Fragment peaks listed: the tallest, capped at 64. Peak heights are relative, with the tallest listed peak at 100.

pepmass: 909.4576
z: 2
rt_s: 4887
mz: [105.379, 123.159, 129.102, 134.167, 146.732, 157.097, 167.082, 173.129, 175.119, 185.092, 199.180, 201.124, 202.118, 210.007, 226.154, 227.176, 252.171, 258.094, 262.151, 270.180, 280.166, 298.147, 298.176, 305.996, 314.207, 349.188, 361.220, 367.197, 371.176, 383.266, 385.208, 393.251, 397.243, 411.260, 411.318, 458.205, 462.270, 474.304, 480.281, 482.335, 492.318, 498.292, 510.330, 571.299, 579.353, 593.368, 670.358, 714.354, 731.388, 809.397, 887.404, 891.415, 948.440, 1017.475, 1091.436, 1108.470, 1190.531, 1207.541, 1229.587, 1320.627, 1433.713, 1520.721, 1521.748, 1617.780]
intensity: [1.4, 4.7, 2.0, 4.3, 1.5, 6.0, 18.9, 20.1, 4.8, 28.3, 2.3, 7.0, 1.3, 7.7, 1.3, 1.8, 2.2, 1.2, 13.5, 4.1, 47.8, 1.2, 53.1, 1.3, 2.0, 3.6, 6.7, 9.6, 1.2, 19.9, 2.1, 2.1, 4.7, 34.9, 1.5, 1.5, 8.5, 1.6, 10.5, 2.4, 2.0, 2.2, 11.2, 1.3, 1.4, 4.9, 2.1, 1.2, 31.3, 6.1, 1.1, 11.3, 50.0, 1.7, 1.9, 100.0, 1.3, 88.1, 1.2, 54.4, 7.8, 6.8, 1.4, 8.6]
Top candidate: SIPSIIVC(cam)GC(cam)PC(cam)LVSR
Probability correct: 99%
Alternatives: none found
Modified residues: carbamidomethylation on C8, carbamidomethylation on C10 and carbamidomethylation on C12; Elemental formula: C76H132N22O23S3; Calculated mass: 1816.8998 Da; Error: +0.5 ppm; Share of listed intensity explained: 88%; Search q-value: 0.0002; Taxon: Clostridioides difficile; Measured neutral mass: 1816.901 Da; Order not fixed by the main ion series: S1-I2, P11-C12
Ion assignments:
175.119	y_1
262.151	y_2
361.220	y_3
474.304	y_4
731.388	y_6
891.415	y_7
948.440	y_8
1108.470	y_9
1207.541	y_10
1320.627	y_11
1433.713	y_12
1617.780	y_14
809.397	y_14²⁺
201.124	b_2
298.176	b_3
385.208	b_4
498.292	b_5
714.354	y_6-NH3
1091.436	y_9-NH3
280.166	b_3-H2O
367.197	b_4-H2O
480.281	b_5-H2O
593.368	b_6-H2O
173.129	a_2
270.180	a_3
157.097	PS-CO internal
167.082	PS-H2O internal
185.092	PS internal
199.180	II-CO internal
227.176	II internal
314.207	SII internal
371.176	PC(cam)L internal
411.260	IPSI internal
510.330	PSIIV internal
670.358	PSIIVC(cam) internal

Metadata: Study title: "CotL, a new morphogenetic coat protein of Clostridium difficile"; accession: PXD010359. Biological source: Clostridioides difficile 630. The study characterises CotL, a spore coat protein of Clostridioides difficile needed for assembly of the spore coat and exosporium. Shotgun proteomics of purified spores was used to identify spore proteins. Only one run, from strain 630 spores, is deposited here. Sample conditions: strain: 630; material: spores; extract: total spore proteins, urea 8 M. The proteins had been digested by trypsin. For these measurements the instrument was Q Exactive HF and fragmentation was done by HCD.